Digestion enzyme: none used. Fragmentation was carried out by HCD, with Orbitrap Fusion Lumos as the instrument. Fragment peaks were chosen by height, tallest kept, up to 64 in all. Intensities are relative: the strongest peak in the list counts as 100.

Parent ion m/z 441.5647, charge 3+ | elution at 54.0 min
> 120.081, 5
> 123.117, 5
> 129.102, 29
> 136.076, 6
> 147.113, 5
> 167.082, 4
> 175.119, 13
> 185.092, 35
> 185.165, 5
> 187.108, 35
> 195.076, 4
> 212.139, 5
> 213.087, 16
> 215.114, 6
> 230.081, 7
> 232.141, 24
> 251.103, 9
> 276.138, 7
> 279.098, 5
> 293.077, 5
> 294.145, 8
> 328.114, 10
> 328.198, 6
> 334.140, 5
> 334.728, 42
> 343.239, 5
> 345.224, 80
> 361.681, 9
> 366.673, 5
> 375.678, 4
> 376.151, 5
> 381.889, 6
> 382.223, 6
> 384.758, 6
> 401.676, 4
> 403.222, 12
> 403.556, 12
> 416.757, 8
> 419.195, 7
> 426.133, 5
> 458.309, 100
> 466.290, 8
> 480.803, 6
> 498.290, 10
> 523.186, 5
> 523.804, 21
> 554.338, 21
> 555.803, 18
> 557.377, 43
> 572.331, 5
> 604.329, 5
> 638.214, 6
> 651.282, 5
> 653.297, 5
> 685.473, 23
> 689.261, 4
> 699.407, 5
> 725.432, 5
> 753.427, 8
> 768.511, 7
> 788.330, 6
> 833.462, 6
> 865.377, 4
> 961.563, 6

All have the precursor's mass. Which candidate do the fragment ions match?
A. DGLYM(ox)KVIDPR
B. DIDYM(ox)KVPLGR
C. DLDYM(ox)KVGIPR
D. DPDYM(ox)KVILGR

Pick D, DPDYM(ox)KVILGR.

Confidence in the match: high
Marked peaks: y(4) 458.309 | y(3) 345.224 | y(5) 557.377 | y(6)-17^2 334.728 | a(2) 185.092 | y(2) 232.141 | y(6) 685.473 | y(9)-64^2 523.804 | y(9)^2 555.803 | b(2) 213.087 | y(1) 175.119 | y(10)^3 iso1 403.556 | y(10)^3 403.222 | b(3) 328.114 | y(8)^2 498.290 | internal DY-28 251.103 | y(8)-64^2 466.290 | y(7)^2 416.757 | internal M(ox)K 276.138 | y(7)-64 768.511 | imm Y 136.076 | b(5) 638.214 | y(3)-17 328.198 | y(7)-64^2 384.758 | y(2)-17 215.114 | internal PDYM(ox)K 651.282 | internal DYM(ox) 426.133 | internal PDY 376.151 | y(10)^2 604.329 | y(10)-64^2 572.331 | y(6)^2 343.239 | internal PDYM(ox) 523.186 | internal DY 279.098 | b(2)-18 195.076 | b(7) 865.377